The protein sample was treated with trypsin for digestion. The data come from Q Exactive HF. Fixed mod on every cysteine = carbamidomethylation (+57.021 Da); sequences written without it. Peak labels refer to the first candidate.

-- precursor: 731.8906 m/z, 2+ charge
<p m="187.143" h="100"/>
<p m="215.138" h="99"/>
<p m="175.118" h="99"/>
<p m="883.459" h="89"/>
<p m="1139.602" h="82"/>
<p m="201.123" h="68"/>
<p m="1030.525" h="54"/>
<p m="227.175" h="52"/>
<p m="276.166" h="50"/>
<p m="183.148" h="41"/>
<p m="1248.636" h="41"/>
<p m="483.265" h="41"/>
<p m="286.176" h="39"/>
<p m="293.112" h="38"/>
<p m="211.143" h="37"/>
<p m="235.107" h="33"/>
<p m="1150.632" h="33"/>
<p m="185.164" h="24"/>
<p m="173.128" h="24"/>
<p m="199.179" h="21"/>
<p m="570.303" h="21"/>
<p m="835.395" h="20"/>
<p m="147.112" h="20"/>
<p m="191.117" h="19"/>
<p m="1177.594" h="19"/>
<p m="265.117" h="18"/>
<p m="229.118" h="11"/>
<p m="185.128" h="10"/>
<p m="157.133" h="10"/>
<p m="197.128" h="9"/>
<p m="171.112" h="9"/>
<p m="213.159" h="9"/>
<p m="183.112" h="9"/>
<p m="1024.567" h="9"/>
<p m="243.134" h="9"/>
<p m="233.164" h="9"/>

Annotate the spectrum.
y1 at 175.118; y4 at 483.265; y8 at 883.459; y9 at 1030.525; y10 at 1177.594; y11 at 1248.636; b2 at 215.138; b3 at 286.176; b2-H2O at 197.128; a2 at 187.143; internal IA-CO at 157.133; internal IP-CO at 183.148; internal IA at 185.128; internal IP at 211.143

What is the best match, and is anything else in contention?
{"TIAFFGETIPNPR": "secure"}